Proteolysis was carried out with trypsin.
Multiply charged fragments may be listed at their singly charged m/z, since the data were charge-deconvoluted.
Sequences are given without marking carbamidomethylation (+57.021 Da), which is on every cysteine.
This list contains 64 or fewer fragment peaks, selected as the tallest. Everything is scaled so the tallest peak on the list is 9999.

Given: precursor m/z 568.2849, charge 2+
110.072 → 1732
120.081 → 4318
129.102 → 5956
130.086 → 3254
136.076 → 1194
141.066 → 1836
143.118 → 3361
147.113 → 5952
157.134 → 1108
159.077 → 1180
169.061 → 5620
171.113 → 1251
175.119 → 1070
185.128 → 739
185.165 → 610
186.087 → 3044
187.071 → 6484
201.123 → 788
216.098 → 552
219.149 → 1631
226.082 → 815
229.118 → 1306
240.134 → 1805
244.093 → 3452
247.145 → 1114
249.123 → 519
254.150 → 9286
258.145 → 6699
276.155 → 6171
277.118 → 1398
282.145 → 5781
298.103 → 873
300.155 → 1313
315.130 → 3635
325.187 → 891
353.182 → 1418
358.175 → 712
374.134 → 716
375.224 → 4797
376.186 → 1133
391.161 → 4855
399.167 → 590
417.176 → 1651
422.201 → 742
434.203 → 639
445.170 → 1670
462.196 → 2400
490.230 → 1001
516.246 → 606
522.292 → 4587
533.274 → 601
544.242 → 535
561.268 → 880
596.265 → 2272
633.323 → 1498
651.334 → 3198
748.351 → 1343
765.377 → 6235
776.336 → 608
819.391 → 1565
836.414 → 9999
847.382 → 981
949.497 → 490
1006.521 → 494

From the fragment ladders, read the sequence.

The precursor sits at m/z 568.2849 with charge 2+, so the neutral mass is 1134.555 Da.

y ladder as read from the C-terminus, with water plus a proton (19.018) as the base:
y1 147.113: +128.095 = K
y2 276.155: +129.042 = E
y3 375.224: +99.069 = V
y4 522.292: +147.068 = F
y5 651.334: +129.042 = E
y6 765.377: +114.043 = N
y7 836.414: +71.037 = A
y8 949.497: +113.083 = L/I
y9 1006.521: +57.024 = G
The last y ion falls 129.04 short of MH+, which corresponds to E

Stepping through the b ions from the N-terminus, beginning from a proton (1.007):
b? 187.071: +186.064 = a gap, perhaps W, or A + D, or E + G
b? 300.155: +113.084 = L/I

Record: peptide EGIANEFVEK, matched; mass 1134.556 Da, calculated. Caveat: nothing in these steps tells L from I.

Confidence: 99%
Identified fragments:
836.414: y7
258.145: y2-H2O
187.071: b2
765.377: y6
276.155: y2
129.102: y1-H2O
147.113: y1
282.145: b3-H2O
169.061: b2-H2O
391.161: int. NEF
375.224: y3
522.292: y4
120.081: immonium F
315.130: int. ANE
244.093: int. NE
143.118: int. GI-CO
130.086: y1-NH3
651.334: y5
186.087: int. AN
462.196: int. ANEF
596.265: b6-H2O
219.149: int. FV-CO
819.391: y7-NH3
633.323: y5-H2O
353.182: b4-H2O
277.118: int. EF
748.351: y6-NH3
300.155: b3
229.118: int. VE
171.113: int. GI
159.077: a2
376.186: int. EFV
247.145: int. FV
157.134: int. IA-CO
490.230: int. NEFV
226.082: int. NE-H2O
201.123: int. VE-CO
185.128: int. IA
358.175: int. EFV-H2O
216.098: int. NE-CO
249.123: int. EF-CO
1006.521: y9
949.497: y8